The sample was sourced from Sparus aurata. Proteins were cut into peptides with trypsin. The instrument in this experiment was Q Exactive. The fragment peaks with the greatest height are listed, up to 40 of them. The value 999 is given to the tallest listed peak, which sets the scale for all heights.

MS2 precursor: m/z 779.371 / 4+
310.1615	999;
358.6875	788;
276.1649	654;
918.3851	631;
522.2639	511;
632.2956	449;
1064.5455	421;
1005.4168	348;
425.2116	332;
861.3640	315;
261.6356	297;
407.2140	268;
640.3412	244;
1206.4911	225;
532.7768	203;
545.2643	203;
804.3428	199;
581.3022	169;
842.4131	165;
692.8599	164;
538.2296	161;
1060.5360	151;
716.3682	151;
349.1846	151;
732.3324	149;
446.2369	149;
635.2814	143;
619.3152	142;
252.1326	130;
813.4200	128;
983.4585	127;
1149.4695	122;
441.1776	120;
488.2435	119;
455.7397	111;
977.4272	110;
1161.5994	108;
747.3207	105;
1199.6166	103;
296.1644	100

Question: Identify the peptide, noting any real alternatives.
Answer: APAGGAPPPPPPGPPPPPMDLGGSSGGGDSGPDTR
Conf.: highly likely, 90%
Also possible: PAAGGAPPPPPPGPPPPPMDLGGSSGGGDSGPDTR - less likely, 5%
The peaks leave doubt about the order of one residue pair.

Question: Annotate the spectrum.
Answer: [(252.13, "PPG internal"), (276.16, "y2"), (349.18, "PPPG internal"), (425.21, "b6"), (441.18, "PPMD internal"), (446.24, "PPPPG internal"), (488.24, "y4"), (522.26, "b7"), (538.23, "PPPMD internal"), (545.26, "y5"), (619.32, "b8"), (632.30, "y6"), (635.28, "PPPPMD internal"), (716.37, "b9"), (747.32, "y7"), (804.34, "y8"), (813.42, "b10"), (861.36, "y9"), (918.39, "y10"), (977.43, "y21++"), (1005.42, "y11"), (1064.55, "b13"), (1149.47, "y13"), (1161.60, "b14"), (1206.49, "y14")]

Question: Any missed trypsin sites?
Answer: None were missed.

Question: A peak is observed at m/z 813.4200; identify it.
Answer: The signal at m/z 813.4200 is annotated b10: the first 10 residues (APAGGAPPPP), charge 1+.

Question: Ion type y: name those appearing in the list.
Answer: y2, y4, y5, y6, y7, y8, y9, y10, y11, y13, y14 and y21.